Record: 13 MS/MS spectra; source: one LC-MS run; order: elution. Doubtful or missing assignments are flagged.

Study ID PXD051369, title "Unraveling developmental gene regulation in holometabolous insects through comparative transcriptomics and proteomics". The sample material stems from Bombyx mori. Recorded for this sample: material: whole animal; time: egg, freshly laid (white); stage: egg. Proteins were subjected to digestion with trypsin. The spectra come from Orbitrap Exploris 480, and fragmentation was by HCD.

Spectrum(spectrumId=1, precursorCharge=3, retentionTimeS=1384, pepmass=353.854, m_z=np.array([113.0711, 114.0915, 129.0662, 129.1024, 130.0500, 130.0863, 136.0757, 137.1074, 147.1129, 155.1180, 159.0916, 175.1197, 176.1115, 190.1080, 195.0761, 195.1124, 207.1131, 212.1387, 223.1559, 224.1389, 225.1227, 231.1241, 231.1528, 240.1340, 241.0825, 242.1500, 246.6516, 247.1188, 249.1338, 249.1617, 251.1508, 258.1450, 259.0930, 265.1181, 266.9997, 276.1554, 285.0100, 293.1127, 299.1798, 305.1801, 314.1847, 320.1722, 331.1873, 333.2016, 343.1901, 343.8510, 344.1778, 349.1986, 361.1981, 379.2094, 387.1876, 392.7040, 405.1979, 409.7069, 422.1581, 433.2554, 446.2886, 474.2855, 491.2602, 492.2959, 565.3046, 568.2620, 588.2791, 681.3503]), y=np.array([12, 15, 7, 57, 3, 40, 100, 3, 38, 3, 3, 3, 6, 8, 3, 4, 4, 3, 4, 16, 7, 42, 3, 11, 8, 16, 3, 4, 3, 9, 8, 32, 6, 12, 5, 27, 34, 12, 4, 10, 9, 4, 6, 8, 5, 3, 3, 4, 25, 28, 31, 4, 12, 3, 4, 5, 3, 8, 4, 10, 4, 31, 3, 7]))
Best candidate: (+26)-SKHLYEEK
Posterior probability: 0.85
Ion assignments:
129.1024  y1-H2O
130.0863  y1-NH3
136.0757  Imm-Y
147.1129  y1
190.1080  b3²⁺
223.1559  internal-HL-CO
224.1389  b2-H2O
225.1227  b2-NH3
241.0825  internal-EE-H2O
242.1500  b2
246.6516  b4²⁺
251.1508  internal-HL
258.1450  y2-H2O
259.0930  internal-EE
265.1181  internal-YE-CO
276.1554  y2
293.1127  internal-YE
361.1981  b3-H2O
379.2094  b3
387.1876  y3-H2O
392.7040  b6²⁺
405.1979  y3
409.7069  y6²⁺
422.1581  internal-YEE
474.2855  b4-H2O
492.2959  b4
568.2620  y4
681.3503  y5

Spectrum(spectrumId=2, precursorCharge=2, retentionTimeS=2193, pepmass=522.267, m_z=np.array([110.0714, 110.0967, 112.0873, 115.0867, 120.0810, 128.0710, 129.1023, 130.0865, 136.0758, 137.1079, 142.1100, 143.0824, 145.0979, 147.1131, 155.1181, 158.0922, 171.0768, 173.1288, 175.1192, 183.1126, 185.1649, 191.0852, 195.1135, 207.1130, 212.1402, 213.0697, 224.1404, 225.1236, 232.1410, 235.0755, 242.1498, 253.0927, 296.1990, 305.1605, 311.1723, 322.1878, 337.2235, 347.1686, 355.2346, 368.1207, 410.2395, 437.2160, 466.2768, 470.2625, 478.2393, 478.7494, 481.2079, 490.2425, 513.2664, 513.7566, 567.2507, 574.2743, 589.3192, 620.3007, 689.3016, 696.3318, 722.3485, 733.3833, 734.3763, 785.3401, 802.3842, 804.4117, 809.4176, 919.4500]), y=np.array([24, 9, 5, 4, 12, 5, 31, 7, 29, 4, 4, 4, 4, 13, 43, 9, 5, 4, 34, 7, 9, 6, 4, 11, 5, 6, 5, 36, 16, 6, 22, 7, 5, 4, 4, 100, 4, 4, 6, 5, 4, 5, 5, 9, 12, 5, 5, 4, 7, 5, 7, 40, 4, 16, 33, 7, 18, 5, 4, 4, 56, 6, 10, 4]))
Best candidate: (+26)-SKLDHDFR
Posterior probability: 0.80
Ion assignments:
110.0714  Imm-H
112.0873  Imm-R-NH3
120.0810  Imm-F
158.0922  y1-NH3
175.1192  y1
224.1404  b2-H2O
225.1236  b2-NH3
242.1498  b2
253.0927  internal-DH
305.1605  y2-NH3
322.1878  y2
337.2235  b3-H2O
355.2346  b3
368.1207  internal-DHD
437.2160  y3
470.2625  b4
481.2079  internal-LDHD
513.2664  parent-H2O²⁺
513.7566  parent-NH3²⁺
574.2743  y4
689.3016  y5
722.3485  b6
802.3842  y6

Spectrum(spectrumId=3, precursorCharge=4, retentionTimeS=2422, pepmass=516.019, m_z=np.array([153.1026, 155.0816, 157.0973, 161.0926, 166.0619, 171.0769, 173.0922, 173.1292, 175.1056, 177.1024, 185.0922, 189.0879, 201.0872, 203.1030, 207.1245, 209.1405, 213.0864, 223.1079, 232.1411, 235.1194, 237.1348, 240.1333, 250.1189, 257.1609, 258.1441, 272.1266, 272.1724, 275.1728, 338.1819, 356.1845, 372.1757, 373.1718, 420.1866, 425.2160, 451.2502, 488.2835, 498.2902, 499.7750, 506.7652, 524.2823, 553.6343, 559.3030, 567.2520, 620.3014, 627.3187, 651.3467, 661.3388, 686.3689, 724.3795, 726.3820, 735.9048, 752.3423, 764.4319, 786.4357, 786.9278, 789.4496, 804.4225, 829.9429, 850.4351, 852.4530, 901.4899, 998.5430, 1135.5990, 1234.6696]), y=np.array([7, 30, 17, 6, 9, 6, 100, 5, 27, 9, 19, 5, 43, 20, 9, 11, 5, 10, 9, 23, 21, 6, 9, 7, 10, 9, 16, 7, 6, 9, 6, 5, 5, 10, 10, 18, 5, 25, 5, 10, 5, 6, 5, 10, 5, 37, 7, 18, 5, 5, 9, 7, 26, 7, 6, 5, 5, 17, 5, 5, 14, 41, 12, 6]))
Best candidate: AETTSTVHVHPHLYGK(fo)QK
Posterior probability: 0.90
Ion assignments:
161.0926  internal-TS-CO
171.0769  internal-TS-H2O
173.0922  a2
185.0922  internal-TT-H2O
189.0879  internal-TS
201.0872  b2
203.1030  internal-TT
207.1245  internal-HP-CO
209.1405  internal-VH-CO
235.1194  internal-HP
237.1348  internal-VH
257.1609  y2-H2O
258.1441  y2-NH3
275.1728  y2
338.1819  internal-TVH
372.1757  internal-HPH
425.2160  internal-STVH
451.2502  y7²⁺
488.2835  y4
499.7750  y8²⁺
553.6343  y14³⁺
651.3467  y5
686.3689  y11²⁺
724.3795  internal-PHLYGK(fo)
735.9048  y12²⁺
764.4319  y6
829.9429  y14²⁺
901.4899  y7
998.5430  y8
1135.5990  y9
1234.6696  y10

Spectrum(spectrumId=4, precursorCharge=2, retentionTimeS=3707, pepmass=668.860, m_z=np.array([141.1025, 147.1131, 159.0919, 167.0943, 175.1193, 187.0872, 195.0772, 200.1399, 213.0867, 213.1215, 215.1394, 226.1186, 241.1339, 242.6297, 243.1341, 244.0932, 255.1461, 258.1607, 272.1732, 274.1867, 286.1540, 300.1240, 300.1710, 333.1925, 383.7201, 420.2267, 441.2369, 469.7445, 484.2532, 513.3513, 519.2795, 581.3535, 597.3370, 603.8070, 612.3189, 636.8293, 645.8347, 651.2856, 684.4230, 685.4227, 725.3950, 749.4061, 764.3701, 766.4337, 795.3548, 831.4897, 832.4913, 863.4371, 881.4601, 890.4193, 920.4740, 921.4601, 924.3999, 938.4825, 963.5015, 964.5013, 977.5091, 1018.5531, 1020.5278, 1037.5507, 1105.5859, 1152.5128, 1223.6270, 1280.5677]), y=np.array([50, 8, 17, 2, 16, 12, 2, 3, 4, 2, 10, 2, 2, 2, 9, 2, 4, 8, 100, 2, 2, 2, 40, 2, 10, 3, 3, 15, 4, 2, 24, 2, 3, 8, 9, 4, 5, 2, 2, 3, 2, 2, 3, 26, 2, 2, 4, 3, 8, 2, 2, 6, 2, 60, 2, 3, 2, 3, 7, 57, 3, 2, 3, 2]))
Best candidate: LWVGNGEH(cam)IVR
Posterior probability: 0.75
Ion assignments:
159.0919  Imm-W
175.1193  y1
258.1607  internal-WV-CO
272.1732  a2
274.1867  y2
286.1540  internal-WV
300.1710  b2
441.2369  y7²⁺
469.7445  y8²⁺
519.2795  y9²⁺
581.3535  y4
603.8070  y10-NH3²⁺
612.3189  y10²⁺
749.4061  y6-H2O
881.4601  y7
920.4740  y8-H2O
921.4601  y8-NH3
938.4825  y8
1020.5278  y9-NH3
1037.5507  y9
1223.6270  y10

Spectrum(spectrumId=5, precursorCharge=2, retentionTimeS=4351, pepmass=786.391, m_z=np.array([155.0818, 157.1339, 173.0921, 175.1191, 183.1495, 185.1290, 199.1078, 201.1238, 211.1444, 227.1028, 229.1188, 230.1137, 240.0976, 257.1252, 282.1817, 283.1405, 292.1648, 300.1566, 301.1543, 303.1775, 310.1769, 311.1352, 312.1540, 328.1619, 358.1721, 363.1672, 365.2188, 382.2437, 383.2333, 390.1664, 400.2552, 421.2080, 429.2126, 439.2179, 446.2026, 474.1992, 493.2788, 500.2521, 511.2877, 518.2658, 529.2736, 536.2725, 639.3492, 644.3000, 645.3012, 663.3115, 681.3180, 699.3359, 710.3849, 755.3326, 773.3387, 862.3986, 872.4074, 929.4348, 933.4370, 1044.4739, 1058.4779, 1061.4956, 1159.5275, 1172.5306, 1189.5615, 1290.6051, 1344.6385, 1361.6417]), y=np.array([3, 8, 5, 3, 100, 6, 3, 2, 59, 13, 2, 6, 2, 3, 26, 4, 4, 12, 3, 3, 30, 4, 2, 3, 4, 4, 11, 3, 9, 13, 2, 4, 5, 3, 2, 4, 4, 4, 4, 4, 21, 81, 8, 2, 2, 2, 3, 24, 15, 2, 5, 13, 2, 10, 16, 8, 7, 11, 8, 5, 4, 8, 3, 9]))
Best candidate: (+26)-ALATQQAYYPEYK
Posterior probability: 0.90
Ion assignments:
155.0818  internal-AT-H2O
157.1339  internal-LA-CO
173.0921  internal-AT
183.1495  a2
185.1290  internal-LA
199.1078  internal-PE-CO
211.1444  b2
227.1028  internal-PE
230.1137  internal-TQ
257.1252  internal-QQ
282.1817  b3
292.1648  y2-H2O
310.1769  y2
328.1619  internal-QQA
358.1721  internal-TQQ
363.1672  internal-QAY
365.2188  b4-H2O
383.2333  b4
390.1664  internal-YPE
421.2080  y3-H2O
429.2126  internal-ATQQ
439.2179  y3
493.2788  b5-H2O
511.2877  b5
518.2658  y4-H2O
536.2725  y4
639.3492  b6
681.3180  y11²⁺
699.3359  y5
710.3849  b7
862.3986  y6
933.4370  y7
1044.4739  y8-NH3
1061.4956  y8
1172.5306  y9-NH3
1189.5615  y9
1290.6051  y10
1361.6417  y11

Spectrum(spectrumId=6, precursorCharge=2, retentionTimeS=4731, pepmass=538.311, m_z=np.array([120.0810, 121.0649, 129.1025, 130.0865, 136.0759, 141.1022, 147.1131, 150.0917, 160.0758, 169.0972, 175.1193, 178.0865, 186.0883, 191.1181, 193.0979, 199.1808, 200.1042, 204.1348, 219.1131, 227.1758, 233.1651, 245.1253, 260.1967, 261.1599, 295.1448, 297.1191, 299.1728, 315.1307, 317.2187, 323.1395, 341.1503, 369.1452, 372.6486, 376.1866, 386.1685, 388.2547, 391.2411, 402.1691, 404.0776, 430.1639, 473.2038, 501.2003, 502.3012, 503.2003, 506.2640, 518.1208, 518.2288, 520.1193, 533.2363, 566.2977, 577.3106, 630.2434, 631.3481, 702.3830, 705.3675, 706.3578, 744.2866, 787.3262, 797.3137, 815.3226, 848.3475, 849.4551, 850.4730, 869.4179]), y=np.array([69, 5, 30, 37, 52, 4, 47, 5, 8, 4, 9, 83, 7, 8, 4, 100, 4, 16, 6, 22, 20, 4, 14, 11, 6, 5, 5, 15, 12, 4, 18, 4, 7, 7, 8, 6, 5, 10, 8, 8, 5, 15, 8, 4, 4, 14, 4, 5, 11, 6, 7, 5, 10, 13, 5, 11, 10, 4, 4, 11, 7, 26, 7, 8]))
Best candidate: no peptide assigned

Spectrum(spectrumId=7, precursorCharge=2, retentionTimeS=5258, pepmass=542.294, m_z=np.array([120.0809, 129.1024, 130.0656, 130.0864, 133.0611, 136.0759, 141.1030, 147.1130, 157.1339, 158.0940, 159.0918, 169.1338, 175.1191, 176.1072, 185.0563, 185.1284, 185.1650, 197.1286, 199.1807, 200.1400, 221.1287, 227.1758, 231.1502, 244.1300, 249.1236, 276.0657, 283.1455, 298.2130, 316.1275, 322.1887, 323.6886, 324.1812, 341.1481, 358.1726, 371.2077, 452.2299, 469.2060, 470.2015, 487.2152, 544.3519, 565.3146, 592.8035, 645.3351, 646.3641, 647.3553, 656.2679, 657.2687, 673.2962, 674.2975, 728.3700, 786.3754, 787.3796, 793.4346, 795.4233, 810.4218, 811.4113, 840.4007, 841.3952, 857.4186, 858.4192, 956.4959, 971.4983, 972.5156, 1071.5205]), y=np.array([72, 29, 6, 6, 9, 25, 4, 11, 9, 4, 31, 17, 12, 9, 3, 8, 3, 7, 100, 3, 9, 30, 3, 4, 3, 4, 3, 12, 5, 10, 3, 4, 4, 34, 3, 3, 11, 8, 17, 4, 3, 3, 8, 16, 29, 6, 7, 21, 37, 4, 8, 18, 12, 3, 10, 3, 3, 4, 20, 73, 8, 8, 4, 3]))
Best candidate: LIALWENN(-nh3)K
Posterior probability: 0.55
Alternatives: LIALWEN(-nh3)NK [0.20]
Too few site-determining ions to place the modification firmly.
Ion assignments (best match):
129.1024  y1-H2O
130.0864  y1-NH3
147.1130  y1
159.0918  Imm-W
199.1807  a2
227.1758  b2
244.1300  y2
298.2130  b3
341.1481  y3-NH3
358.1726  y3
371.2077  internal-ALW
469.2060  y4-H2O
487.2152  y4
656.2679  y5-NH3
673.2962  y5
786.3754  y6
857.4186  y7

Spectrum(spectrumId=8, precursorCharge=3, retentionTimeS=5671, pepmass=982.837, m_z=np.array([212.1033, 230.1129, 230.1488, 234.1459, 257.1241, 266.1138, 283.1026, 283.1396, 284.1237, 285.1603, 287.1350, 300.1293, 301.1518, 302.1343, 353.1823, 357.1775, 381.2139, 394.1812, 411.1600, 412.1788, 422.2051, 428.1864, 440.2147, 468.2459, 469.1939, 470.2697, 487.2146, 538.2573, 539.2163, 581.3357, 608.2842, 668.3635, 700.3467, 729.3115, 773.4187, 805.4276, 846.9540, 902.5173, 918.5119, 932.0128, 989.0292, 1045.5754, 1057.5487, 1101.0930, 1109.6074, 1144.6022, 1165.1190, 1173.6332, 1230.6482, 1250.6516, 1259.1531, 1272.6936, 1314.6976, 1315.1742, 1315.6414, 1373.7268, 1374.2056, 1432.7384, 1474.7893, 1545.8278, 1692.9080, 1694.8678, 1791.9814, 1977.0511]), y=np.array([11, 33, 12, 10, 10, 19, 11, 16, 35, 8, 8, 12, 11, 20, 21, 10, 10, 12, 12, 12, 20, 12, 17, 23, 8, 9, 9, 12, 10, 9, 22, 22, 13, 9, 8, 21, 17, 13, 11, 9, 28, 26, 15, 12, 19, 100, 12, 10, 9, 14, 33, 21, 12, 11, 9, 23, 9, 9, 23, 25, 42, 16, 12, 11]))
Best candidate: (ac)-SATQGNQQINAVFATTKPEIHSLSFSK
Posterior probability: 0.90
Ion assignments:
212.1033  internal-TQ-H2O
230.1129  internal-TQ
230.1488  internal-TK
234.1459  y2
257.1241  internal-QQ
283.1396  internal-ATQ-H2O
284.1237  b3-H2O
287.1350  internal-TQG
300.1293  internal-QGN
301.1518  internal-ATQ
302.1343  b3
381.2139  y3
412.1788  b4-H2O
468.2459  y4
487.2146  b5
581.3357  y5
668.3635  y6
729.3115  b7
773.4187  y14²⁺
805.4276  y7
846.9540  y15²⁺
918.5119  y8
932.0128  y17²⁺
989.0292  y18²⁺
1045.5754  y19²⁺
1101.0930  y20-NH3²⁺
1109.6074  y20²⁺
1144.6022  y10
1165.1190  y21-NH3²⁺
1173.6332  y21²⁺
1230.6482  y22²⁺
1250.6516  y23-NH3²⁺
1259.1531  y23²⁺
1272.6936  y11
1314.6976  y24-NH3²⁺
1373.7268  y12
1474.7893  y13
1545.8278  y14
1692.9080  y15
1791.9814  y16
1977.0511  y18

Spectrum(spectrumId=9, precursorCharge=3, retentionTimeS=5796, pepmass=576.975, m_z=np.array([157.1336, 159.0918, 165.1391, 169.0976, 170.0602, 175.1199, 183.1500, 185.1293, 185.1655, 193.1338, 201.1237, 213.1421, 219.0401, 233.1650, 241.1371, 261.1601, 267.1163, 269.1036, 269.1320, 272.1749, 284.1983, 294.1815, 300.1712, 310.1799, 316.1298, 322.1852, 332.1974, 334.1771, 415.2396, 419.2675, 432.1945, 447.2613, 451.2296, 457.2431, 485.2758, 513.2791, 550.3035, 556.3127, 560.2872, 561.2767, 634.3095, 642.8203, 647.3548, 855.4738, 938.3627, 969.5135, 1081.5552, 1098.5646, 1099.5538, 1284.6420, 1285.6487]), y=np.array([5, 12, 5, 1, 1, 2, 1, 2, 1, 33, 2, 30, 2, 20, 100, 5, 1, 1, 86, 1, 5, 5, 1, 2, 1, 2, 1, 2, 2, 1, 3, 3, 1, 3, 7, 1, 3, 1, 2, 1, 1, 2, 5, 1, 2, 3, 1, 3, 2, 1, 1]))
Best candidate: FIALWENNK(cam)VYFK
Posterior probability: 0.75
Ion assignments:
159.0918  Imm-W
233.1650  a2
261.1601  b2
294.1815  y2
332.1974  b3
457.2431  y3
556.3127  y4
634.3095  y9-NH3²⁺
642.8203  y9²⁺
855.4738  y6
969.5135  y7
1098.5646  y8
1284.6420  y9
1285.6487  y9 13C

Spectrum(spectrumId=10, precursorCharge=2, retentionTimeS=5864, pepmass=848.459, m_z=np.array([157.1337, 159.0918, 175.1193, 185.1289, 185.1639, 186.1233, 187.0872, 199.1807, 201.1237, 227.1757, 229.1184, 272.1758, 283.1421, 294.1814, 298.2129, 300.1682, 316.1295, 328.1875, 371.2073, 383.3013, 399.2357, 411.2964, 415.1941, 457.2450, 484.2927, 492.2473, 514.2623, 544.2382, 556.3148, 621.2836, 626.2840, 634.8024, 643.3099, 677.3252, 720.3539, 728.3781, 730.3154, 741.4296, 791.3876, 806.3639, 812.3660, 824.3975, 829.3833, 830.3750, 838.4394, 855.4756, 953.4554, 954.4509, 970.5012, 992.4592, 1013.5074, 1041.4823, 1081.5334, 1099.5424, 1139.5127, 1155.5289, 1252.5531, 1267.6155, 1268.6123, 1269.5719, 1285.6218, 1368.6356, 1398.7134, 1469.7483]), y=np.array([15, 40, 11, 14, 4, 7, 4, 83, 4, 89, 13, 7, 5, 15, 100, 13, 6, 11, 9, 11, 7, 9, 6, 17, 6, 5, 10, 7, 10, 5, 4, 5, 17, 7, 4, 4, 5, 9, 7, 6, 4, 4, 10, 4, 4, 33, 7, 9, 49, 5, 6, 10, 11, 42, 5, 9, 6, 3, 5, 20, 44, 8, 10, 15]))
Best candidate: LIALWENNK(cm)VYFK
Posterior probability: 0.70
Ion assignments:
157.1337  internal-IA-CO
159.0918  Imm-W
185.1289  internal-IA
199.1807  a2
227.1757  b2
272.1758  internal-LW-CO
294.1814  y2
298.2129  b3
300.1682  internal-LW
316.1295  internal-WE
371.2073  internal-ALW
383.3013  a4
411.2964  b4
415.1941  internal-NNK(cm)
457.2450  y3
484.2927  internal-IALW
514.2623  internal-NNK(cm)V
544.2382  internal-ENNK(cm)
556.3148  y4
634.8024  y9-NH3²⁺
643.3099  y9²⁺
970.5012  y7
1081.5334  y8-H2O
1099.5424  y8
1267.6155  y9-H2O
1268.6123  y9-H2O 13C
1285.6218  y9
1398.7134  y10
1469.7483  y11

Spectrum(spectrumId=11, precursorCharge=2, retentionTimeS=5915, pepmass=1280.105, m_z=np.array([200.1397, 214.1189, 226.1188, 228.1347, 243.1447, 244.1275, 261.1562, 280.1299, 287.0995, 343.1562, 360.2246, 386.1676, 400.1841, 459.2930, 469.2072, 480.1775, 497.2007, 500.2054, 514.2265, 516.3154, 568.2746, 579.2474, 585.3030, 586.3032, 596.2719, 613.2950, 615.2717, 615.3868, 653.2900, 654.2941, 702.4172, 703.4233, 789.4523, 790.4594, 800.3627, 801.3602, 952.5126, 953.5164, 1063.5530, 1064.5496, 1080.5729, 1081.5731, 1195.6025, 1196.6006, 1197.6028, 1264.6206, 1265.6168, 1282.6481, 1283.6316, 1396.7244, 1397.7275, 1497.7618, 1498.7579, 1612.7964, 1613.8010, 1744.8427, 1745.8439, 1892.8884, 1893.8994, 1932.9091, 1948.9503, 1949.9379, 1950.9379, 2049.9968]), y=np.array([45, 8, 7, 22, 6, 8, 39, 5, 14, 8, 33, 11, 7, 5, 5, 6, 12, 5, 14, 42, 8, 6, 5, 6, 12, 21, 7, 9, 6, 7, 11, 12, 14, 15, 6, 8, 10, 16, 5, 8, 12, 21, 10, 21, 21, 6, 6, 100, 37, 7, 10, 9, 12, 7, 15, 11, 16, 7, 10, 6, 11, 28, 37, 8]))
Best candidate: NIDGNVGFMDTLSN(deam)QYSSVGVVNK
Posterior probability: 0.95
Ion assignments:
200.1397  a2
214.1189  internal-NV
228.1347  b2
243.1447  y2-H2O
244.1275  y2-NH3
261.1562  y2
287.0995  internal-DGN
360.2246  y3
386.1676  internal-DGNV
400.1841  b4
459.2930  y4
497.2007  b5-NH3
514.2265  b5
516.3154  y5
585.3030  a6
596.2719  b6-NH3
613.2950  b6
615.3868  y6
653.2900  b7-NH3
702.4172  y7
789.4523  y8
800.3627  b8-NH3
952.5126  y9
1063.5530  y10-NH3
1080.5729  y10
1195.6025  y11
1264.6206  y12-H2O
1265.6168  y12-H2O 13C

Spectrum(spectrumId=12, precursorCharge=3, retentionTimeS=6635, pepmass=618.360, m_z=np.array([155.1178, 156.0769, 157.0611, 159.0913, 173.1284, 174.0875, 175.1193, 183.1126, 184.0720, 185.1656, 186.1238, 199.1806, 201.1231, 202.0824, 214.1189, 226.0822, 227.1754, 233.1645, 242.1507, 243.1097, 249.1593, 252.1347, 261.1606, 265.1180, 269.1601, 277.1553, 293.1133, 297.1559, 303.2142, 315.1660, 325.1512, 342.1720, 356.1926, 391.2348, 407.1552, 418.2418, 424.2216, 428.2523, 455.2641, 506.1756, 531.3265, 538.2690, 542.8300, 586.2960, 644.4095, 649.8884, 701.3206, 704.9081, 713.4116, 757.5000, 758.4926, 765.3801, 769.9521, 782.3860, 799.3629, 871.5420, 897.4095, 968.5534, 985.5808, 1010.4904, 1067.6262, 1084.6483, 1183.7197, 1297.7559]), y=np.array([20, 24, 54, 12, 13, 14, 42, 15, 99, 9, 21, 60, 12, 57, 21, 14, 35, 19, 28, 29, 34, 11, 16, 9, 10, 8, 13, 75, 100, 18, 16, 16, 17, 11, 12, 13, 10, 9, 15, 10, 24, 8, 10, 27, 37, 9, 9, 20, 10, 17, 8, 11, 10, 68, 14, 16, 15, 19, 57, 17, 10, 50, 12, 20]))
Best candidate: (cam)-GSIIQNVVNNLIIDKR
Posterior probability: 0.75
Ion assignments:
173.1284  internal-SI-CO
174.0875  a2
175.1193  y1
183.1126  internal-SI-H2O
184.0720  b2-H2O
186.1238  internal-NV-CO
199.1806  internal-II-CO
201.1231  internal-SI
202.0824  b2
214.1189  internal-NV
227.1754  internal-II
242.1507  internal-IQ
243.1097  internal-QN
297.1559  b3-H2O
303.2142  y2
315.1660  b3
356.1926  internal-IQN
418.2418  y3
428.2523  b4
455.2641  internal-IQNV
531.3265  y4
542.8300  y9²⁺
644.4095  y5
704.9081  y12-NH3²⁺
713.4116  y12²⁺
757.5000  y6
769.9521  y13²⁺
871.5420  y7
968.5534  y8-NH3
985.5808  y8
1067.6262  y9-NH3
1084.6483  y9
1183.7197  y10
1297.7559  y11

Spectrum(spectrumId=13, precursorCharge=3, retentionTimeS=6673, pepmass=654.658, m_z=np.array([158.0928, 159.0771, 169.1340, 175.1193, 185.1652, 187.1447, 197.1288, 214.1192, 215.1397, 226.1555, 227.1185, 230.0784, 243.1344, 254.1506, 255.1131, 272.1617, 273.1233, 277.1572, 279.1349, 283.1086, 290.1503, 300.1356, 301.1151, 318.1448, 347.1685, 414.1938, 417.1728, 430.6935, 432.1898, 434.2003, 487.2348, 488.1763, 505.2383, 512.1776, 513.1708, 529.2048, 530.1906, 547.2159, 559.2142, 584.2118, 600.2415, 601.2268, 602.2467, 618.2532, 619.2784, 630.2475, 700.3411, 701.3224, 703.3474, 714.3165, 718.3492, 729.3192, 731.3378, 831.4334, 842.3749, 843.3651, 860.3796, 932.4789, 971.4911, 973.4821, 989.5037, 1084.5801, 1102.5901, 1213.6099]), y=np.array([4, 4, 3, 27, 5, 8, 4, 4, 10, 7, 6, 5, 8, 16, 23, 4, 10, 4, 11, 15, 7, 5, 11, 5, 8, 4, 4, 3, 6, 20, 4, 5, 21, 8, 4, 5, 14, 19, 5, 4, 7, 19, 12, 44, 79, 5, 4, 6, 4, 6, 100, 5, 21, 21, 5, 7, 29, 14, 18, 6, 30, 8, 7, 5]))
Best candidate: (ac)-QFNDALELGTIVNASGDR
Posterior probability: 0.85
Ion assignments:
158.0928  y1-NH3
159.0771  internal-GT
175.1193  y1
187.1447  internal-TI-CO
197.1288  internal-TI-H2O
214.1192  internal-VN
215.1397  internal-TI
230.0784  internal-ND
243.1344  internal-LE
254.1506  internal-LGT-H2O
272.1617  internal-LGT
273.1233  y2-NH3
290.1503  y2
300.1356  b2-H2O
301.1151  b2-NH3
318.1448  b2
347.1685  y3
417.1728  y4-NH3
432.1898  b3
434.2003  y4
505.2383  y5
529.2048  b4-H2O
530.1906  b4-NH3
547.2159  b4
600.2415  b5-H2O
601.2268  b5-NH3
618.2532  b5
619.2784  y6
700.3411  y7-H2O
701.3224  y7-NH3
703.3474  a6
714.3165  b6-NH3
718.3492  y7
731.3378  b6
831.4334  y8
842.3749  b7-H2O
860.3796  b7
932.4789  y9
971.4911  y10-H2O
989.5037  y10
1084.5801  y11-H2O
1102.5901  y11
1213.6099  y12-H2O